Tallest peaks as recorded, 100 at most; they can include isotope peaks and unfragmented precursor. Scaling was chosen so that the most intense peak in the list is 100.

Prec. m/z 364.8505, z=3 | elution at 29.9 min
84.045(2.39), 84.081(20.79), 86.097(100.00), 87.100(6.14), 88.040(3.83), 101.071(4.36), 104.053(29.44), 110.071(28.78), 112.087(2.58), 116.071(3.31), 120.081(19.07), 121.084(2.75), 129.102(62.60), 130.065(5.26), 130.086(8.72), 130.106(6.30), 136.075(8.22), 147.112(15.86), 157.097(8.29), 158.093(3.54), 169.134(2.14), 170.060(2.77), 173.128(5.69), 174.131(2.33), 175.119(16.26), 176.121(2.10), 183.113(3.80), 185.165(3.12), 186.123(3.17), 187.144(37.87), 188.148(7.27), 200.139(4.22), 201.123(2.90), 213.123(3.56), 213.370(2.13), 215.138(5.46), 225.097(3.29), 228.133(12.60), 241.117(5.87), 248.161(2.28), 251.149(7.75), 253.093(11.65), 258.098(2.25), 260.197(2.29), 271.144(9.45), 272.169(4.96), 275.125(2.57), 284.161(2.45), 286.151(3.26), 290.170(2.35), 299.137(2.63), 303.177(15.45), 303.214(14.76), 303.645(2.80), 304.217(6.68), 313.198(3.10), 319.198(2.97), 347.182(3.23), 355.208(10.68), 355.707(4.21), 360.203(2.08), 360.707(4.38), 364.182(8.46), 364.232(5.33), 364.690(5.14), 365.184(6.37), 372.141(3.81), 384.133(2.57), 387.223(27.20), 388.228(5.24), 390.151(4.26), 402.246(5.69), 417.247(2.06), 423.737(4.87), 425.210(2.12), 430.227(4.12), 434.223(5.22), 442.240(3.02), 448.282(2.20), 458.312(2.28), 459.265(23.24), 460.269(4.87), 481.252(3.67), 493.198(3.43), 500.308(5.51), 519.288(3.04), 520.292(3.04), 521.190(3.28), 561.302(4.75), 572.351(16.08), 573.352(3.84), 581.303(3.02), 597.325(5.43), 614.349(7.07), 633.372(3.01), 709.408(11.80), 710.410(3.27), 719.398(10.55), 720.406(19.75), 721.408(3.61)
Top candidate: MDHHLGVGAR, 0.99
Precursor error: +0.2 ppm
Cleavages seen: 8 of 9
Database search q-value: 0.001
Neutral mass: 1091.530 Da
Specificity: one end was not made by the enzyme
Order not shown by the fragments: G8-A9
Annotated peaks: L/I immonium = 86.097; L/I immonium+i = 87.100; D immonium = 88.040; M immonium = 104.053; H immonium = 110.071; R-17 immonium = 112.087; y1-17 = 158.093; y1 = 175.119; y1+i = 176.121; VGA internal = 228.133; y3-17 = 286.151; y3 = 303.177; y7^2 = 355.208; y7^2+i = 355.707; b3 = 384.133; DHH internal = 390.151; y4 = 402.246; y8^2 = 423.737; y5-17 = 442.240; y5 = 459.265; y5+i = 460.269; y9^2 = 481.252; a4 = 493.198; b4 = 521.190; y6 = 572.351; y6+i = 573.352; y7 = 709.408; y7+i = 710.410

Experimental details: Taxon: Maribacter sp. MAR_2009_72. Sample details: strain: MAR_2009_72 (DSM 29384); material: cells; medium: HaHa_100V with 0.3 g/L casamino acids; treatment: galactose; dose: 2 g/L; time: harvest at OD600 0.25. The sample was digested using trypsin. The measurements used Q Exactive HF as the mass spectrometer and HCD for fragmentation.